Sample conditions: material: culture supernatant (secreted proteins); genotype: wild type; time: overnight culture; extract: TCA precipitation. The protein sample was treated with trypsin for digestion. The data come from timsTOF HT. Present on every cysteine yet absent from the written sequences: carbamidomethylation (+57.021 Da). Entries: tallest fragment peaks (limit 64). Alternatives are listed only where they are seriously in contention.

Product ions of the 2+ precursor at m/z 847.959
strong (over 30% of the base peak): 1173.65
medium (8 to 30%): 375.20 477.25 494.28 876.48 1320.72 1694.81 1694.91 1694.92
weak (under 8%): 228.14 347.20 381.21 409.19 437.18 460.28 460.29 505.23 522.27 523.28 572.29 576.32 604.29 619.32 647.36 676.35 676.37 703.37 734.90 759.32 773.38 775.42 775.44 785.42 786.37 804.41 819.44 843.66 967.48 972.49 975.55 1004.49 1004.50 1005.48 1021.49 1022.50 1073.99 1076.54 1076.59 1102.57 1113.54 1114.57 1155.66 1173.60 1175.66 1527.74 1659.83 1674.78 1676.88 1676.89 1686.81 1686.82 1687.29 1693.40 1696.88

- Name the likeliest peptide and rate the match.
  #1 LNFFPTVTVTDATLR (almost certain)

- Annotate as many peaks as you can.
  y4 at 460.28 | y6 at 676.37 | y7 at 775.44 | y8 at 876.48 | y9 at 975.55 | y10 at 1076.59 | y11 at 1173.65 | y12 at 1320.72 | b2 at 228.14 | b3 at 375.20 | b4 at 522.27 | b5 at 619.32 | b7 at 819.44 | a3 at 347.20 | a4 at 494.28 | parent at 1694.91 | internal NFF at 409.19

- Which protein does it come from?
  Gliding motility-associated C-terminal domain-containing protein (D1631_02075, A0A3M7TD60), residues 372 to 386 (not unique: other genes encoding it, 1).

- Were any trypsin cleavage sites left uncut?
  None were missed.